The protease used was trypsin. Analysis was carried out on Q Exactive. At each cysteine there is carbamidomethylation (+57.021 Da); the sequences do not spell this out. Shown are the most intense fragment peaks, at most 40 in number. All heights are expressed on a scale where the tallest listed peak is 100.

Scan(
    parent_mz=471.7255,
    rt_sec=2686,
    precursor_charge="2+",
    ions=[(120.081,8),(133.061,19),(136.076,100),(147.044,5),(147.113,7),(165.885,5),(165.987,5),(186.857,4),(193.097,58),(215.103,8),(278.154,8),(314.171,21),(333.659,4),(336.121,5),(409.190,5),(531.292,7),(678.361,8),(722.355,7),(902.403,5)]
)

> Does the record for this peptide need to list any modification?
The answer is no.

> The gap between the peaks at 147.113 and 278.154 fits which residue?
Gap 131.041: methionine (M), residue mass 131.040.

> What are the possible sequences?
GYDVVMMK (near certain, 99%)

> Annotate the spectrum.
147.113,y(1)
278.154,y(2)
409.190,y(3)
722.355,y(6)
336.121,b(3)
193.097,a(2)
215.103,internal-DV
314.171,internal-DVV
136.076,imm Y

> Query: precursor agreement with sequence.
The error is +1.5 ppm relative to the theoretical m/z of 471.7248.